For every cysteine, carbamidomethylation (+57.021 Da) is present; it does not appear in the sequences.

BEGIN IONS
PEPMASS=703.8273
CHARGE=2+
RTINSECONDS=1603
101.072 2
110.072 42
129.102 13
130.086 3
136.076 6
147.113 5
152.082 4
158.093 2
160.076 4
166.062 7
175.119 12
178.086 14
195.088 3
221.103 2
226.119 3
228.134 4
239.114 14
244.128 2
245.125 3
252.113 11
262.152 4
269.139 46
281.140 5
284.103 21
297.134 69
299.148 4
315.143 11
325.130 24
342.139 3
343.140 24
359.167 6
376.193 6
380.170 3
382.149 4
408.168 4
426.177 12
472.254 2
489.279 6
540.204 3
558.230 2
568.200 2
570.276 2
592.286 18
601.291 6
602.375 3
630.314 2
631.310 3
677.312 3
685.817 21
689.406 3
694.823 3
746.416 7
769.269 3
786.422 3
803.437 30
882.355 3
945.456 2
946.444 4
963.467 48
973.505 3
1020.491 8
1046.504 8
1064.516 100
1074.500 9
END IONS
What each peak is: 175.119 -> y(1), 262.152 -> y(2), 376.193 -> y(3), 489.279 -> y(4), 746.416 -> y(7), 803.437 -> y(8), 963.467 -> y(9), 1064.516 -> y(10), 601.291 -> y(11)²⁺, 343.140 -> b(2), 158.093 -> y(1)-NH3, 245.125 -> y(2)-NH3, 359.167 -> y(3)-NH3, 472.254 -> y(4)-NH3, 945.456 -> y(9)-H2O, 946.444 -> y(9)-NH3, 1046.504 -> y(10)-H2O, 592.286 -> y(11)-H2O²⁺, 325.130 -> b(2)-H2O, 426.177 -> b(3)-H2O, 178.086 -> a(1), 315.143 -> a(2), 694.823 -> precursor-H2O²⁺, 221.103 -> internal HT-H2O, 228.134 -> internal LN, 239.114 -> internal HT, 110.072 -> imm. H, 136.076 -> imm. Y
ID: [Acetyl]-YHTCGGSLLNSR
Confidence: 99%
Chemical formula: C58H91N19O20S; Monoisotopic mass: 1405.6408 Da; Source protein: Acrosin (ACR, P10323); Position in protein: 70-81; Taxon: Homo sapiens; Precursor neutral mass: 1405.640 Da

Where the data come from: Organism of origin: Homo sapiens. The sample: material: ejaculated spermatozoa. Proteins were proteolysed with trypsin. The technique used to fragment the peptides was HCD.